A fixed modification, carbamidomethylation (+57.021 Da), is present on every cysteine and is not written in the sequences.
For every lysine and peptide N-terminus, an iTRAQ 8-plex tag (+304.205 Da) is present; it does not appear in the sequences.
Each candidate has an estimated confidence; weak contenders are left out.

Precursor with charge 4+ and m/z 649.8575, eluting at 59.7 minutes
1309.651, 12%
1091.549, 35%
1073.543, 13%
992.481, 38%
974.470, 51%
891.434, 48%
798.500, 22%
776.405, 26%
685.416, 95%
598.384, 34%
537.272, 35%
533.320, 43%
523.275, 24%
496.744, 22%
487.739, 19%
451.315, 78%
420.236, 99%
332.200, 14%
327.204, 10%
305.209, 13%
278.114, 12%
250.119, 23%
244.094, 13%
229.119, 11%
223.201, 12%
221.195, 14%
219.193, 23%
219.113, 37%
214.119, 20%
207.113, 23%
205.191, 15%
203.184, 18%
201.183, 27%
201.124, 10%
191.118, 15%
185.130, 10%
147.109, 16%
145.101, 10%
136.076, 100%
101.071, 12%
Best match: DLDQDTVFALVNYISFK (confident)
Mods: only the fixed ones; Explained intensity: 74%
Peak identities: Imm-Y = 136.076; b(1) = 420.236; y(3) = 685.416; y(1) = 451.315; b(6)-H2O = 974.470; b(5) = 891.434; b(2) = 533.320; b(6) = 992.481; int. FA = 219.113; b(7) = 1091.549; y(2) = 598.384; b(4) = 776.405; int. NY-CO = 250.119; y(4) = 798.500; int. VN = 214.119; int. FA-CO = 191.118; cleaved tag = 305.209; b(7)-H2O = 1073.543; Imm-Q = 101.071; int. NY = 278.114; b(9) = 1309.651; int. LD = 229.119; int. TV = 201.124; int. LVN = 327.204

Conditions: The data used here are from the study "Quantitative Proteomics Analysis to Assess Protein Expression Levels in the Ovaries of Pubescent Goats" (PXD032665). Species sampled: Capra hircus. The peptides result from digestion with trypsin. The instrument in this experiment was Q Exactive HF.